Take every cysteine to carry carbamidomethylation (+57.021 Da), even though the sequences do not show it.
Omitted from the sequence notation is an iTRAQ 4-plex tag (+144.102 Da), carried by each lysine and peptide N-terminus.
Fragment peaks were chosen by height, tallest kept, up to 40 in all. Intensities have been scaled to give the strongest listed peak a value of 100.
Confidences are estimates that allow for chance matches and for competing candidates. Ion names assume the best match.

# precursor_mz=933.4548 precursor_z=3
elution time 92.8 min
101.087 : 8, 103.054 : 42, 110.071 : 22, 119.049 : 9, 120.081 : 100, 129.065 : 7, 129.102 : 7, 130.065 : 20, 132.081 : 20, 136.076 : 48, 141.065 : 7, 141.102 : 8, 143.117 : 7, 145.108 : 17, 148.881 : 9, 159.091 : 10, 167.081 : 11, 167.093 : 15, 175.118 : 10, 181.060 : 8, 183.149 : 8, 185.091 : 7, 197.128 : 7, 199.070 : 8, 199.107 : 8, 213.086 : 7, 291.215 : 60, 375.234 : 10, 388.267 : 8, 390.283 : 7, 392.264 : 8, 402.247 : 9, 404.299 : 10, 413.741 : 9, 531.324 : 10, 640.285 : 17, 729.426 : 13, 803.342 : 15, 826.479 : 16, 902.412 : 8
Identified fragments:
| m/z | ion |
|---|---|
| 175.118 | y1 |
| 375.234 | y3 |
| 531.324 | y5 |
| 729.426 | y7 |
| 826.479 | y8 |
| 413.741 | y8++ |
| 640.285 | b5 |
| 803.342 | b6 |
| 902.412 | b7 |
| 199.107 | int PT |
| 110.071 | Imm-H |
| 120.081 | Imm-F |
| 136.076 | Imm-Y |
| 145.108 | whole tag |
Possible sequences:
#1 HGGEDYVFSLLTGYCEPPTGVSLR: 90%
Mods: only the fixed ones
Error: -2.8 ppm
Share of listed intensity explained: 48%
Bonds covered: 8 of 23
Source protein: Cytochrome c1, heme protein, mitochondrial (CYC1, P08574)
Position in protein: 205-228
Measured neutral mass: 2797.343 Da
Stretches of unproven order: H1-D5, F8-E16, P18-T19, G20-V21, S22-L23

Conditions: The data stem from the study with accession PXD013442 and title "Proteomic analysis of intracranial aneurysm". The sample originates from Homo sapiens. The study examines the proteomic basis of intracranial aneurysm formation, rupture and subsequent cerebral vasospasm. Pooled brain vessel tissue and serum from three patient subgroups with intracranial aneurysm and a control group without cerebrovascular disorder were compared by iTRAQ labelling, with each run holding all four groups. Experimental condition: material: brain vessel tissue; groups in itraq mix: control and three intracranial aneurysm subgroups (pooled). The protease used was trypsin. Tandem mass spectra were obtained on LTQ Orbitrap by means of HCD fragmentation.